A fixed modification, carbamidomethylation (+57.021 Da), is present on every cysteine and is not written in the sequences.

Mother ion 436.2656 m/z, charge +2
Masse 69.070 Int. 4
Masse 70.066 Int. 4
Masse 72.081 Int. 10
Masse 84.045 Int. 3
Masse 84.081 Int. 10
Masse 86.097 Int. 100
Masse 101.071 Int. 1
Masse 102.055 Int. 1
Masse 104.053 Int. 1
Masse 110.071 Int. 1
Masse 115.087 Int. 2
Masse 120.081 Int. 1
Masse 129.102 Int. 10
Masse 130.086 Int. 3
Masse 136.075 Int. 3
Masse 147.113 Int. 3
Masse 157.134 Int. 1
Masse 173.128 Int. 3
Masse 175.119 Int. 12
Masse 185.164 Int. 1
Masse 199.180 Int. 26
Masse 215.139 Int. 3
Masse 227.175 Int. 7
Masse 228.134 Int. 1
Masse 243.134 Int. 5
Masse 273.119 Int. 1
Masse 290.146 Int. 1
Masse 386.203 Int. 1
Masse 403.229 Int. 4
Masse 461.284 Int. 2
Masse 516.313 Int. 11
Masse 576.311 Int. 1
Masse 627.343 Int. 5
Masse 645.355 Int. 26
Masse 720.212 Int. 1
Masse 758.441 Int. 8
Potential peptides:
* ILELLDR (near certain)
Molecular formula: C39H70N10O12; Calculated monoisotopic mass: 870.5175 Da; Mass error: -0.9 ppm; Intensity explained: 77%; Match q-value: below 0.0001; Protein: Sugar-phosphate phosphatase transcriptional regulator SppR (sppR, A0AAX1K154); Protein's organism: Streptococcus mutans; Order not shown by the fragments: none
Interpreted peaks:
Masse 69.070 Int. 4 ?
Masse 70.066 Int. 4 ?
Masse 72.081 Int. 10 ?
Masse 84.045 Int. 3 immonium E-H2O
Masse 84.081 Int. 10 ?
Masse 86.097 Int. 100 immonium L/I
Masse 101.071 Int. 1 ?
Masse 102.055 Int. 1 immonium E
Masse 104.053 Int. 1 ?
Masse 110.071 Int. 1 ?
Masse 115.087 Int. 2 ?
Masse 120.081 Int. 1 ?
Masse 129.102 Int. 10 ?
Masse 130.086 Int. 3 ?
Masse 136.075 Int. 3 ?
Masse 147.113 Int. 3 ?
Masse 157.134 Int. 1 ?
Masse 173.128 Int. 3 ?
Masse 175.119 Int. 12 y1+
Masse 185.164 Int. 1 ?
Masse 199.180 Int. 26 a2+
Masse 215.139 Int. 3 int. LE-CO
Masse 227.175 Int. 7 b2+
Masse 228.134 Int. 1 ?
Masse 243.134 Int. 5 int. LE
Masse 273.119 Int. 1 y2-NH3+
Masse 290.146 Int. 1 y2+
Masse 386.203 Int. 1 y3-NH3+
Masse 403.229 Int. 4 y3+
Masse 461.284 Int. 2 ?
Masse 516.313 Int. 11 y4+
Masse 576.311 Int. 1 ?
Masse 627.343 Int. 5 y5-H2O+
Masse 645.355 Int. 26 y5+
Masse 720.212 Int. 1 ?
Masse 758.441 Int. 8 y6+

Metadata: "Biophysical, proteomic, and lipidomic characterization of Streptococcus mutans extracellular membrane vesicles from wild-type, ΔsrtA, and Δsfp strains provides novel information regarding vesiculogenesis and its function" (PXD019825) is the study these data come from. organism=Streptococcus mutans serotype C. The sample was digested using trypsin. Data were collected on Q Exactive HF.